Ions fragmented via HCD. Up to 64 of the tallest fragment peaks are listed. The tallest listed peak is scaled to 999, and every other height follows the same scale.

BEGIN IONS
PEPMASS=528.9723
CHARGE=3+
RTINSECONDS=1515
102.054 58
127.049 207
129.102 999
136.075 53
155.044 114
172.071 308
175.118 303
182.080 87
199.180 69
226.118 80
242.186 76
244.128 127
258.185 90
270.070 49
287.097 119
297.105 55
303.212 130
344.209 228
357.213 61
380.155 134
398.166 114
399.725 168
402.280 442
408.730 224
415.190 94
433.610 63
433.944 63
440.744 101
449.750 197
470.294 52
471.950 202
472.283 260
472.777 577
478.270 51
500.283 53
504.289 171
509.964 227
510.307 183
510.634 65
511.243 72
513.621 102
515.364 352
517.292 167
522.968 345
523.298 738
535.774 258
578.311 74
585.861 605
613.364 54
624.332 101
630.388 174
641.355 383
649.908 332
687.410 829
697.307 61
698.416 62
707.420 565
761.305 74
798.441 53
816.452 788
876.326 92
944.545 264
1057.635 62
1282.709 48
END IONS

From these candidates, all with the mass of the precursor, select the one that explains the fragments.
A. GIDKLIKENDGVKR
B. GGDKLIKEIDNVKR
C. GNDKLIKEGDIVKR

C fits best. Looking at matched b and y ions, we get 4 for A, 4 for B and 22 for C.

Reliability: near certain
Assigned peaks: 102.054 = imm E | 155.044 = b2-NH3 | 172.071 = b2 | 175.118 = y1 | 242.186 = int KL | 244.128 = int DK | 258.185 = y4 2+ | 270.070 = b3-NH3 | 287.097 = b3 | 303.212 = y2 | 344.209 = y6 2+ | 357.213 = int DKL | 398.166 = b4-NH3 | 399.725 = y7-H2O 2+ | 402.280 = y3 | 408.730 = y7 2+ | 415.190 = b4 | 433.610 = y11 3+ | 433.944 = y11 3+ M+1 | 440.744 = b8-H2O 2+ | 449.750 = b8 2+ | 470.294 = int DKLI | 471.950 = y12 3+ | 472.283 = y12 3+ M+1 | 472.777 = y8 2+ | 509.964 = y13 3+ | 511.243 = b5-NH3 | 515.364 = y4 | 522.968 = precursor-H2O 3+ | 523.298 = precursor-NH3 3+ | 535.774 = b10 2+ | 585.861 = y10 2+ | 613.364 = y5-NH3 | 624.332 = b6-NH3 | 630.388 = y5 | 641.355 = b6 | 649.908 = y11 2+ | 687.410 = y6 | 698.416 = y12-H2O 2+ | 707.420 = y12 2+ | 798.441 = y7-H2O | 816.452 = y7 | 944.545 = y8 | 1057.635 = y9